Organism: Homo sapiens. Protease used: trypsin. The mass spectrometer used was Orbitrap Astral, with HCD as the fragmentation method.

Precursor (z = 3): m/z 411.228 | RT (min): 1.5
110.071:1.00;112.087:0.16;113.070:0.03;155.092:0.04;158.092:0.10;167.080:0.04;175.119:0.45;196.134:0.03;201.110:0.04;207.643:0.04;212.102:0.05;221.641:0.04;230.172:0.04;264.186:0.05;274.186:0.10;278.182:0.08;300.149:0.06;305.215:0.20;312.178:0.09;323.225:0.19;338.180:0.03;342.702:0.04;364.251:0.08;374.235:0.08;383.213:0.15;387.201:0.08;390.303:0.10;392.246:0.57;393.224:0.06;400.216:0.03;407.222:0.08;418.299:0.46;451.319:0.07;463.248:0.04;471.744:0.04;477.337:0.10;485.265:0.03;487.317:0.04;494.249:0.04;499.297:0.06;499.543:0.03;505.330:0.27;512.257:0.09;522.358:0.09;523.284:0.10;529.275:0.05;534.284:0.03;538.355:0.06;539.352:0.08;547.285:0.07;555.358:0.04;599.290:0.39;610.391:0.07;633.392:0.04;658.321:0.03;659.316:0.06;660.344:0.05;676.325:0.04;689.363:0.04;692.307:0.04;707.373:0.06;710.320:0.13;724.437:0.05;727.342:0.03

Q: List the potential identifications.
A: (+304.21)-SLQSEAHR
Certainty: 99%
Lower-ranked matches: none in contention

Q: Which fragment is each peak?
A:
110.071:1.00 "H immonium";112.087:0.16 "R-NH3 immonium";113.070:0.03 "?";155.092:0.04 "?";158.092:0.10 "y1-NH3";167.080:0.04 "?";175.119:0.45 "y1";196.134:0.03 "?";201.110:0.04 "?";207.643:0.04 "?";212.102:0.05 "?";221.641:0.04 "?";230.172:0.04 "?";264.186:0.05 "?";274.186:0.10 "?";278.182:0.08 "?";300.149:0.06 "y5(2+)";305.215:0.20 "cleaved tag";312.178:0.09 "y2";323.225:0.19 "?";338.180:0.03 "?";342.702:0.04 "?";364.251:0.08 "a1";374.235:0.08 "?";383.213:0.15 "y3";387.201:0.08 "?";390.303:0.10 "?";392.246:0.57 "b1";393.224:0.06 "?";400.216:0.03 "?";407.222:0.08 "?";418.299:0.46 "?";451.319:0.07 "?";463.248:0.04 "?";471.744:0.04 "?";477.337:0.10 "a2";485.265:0.03 "?";487.317:0.04 "b2-H2O";494.249:0.04 "y4-H2O";499.297:0.06 "?";499.543:0.03 "?";505.330:0.27 "b2";512.257:0.09 "y4";522.358:0.09 "?";523.284:0.10 "?";529.275:0.05 "?";534.284:0.03 "?";538.355:0.06 "?";539.352:0.08 "?";547.285:0.07 "?";555.358:0.04 "?";599.290:0.39 "y5";610.391:0.07 "?";633.392:0.04 "b3";658.321:0.03 "?";659.316:0.06 "?";660.344:0.05 "?";676.325:0.04 "?";689.363:0.04 "?";692.307:0.04 "?";707.373:0.06 "?";710.320:0.13 "y6-NH3";724.437:0.05 "?";727.342:0.03 "y6"

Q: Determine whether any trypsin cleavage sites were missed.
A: No.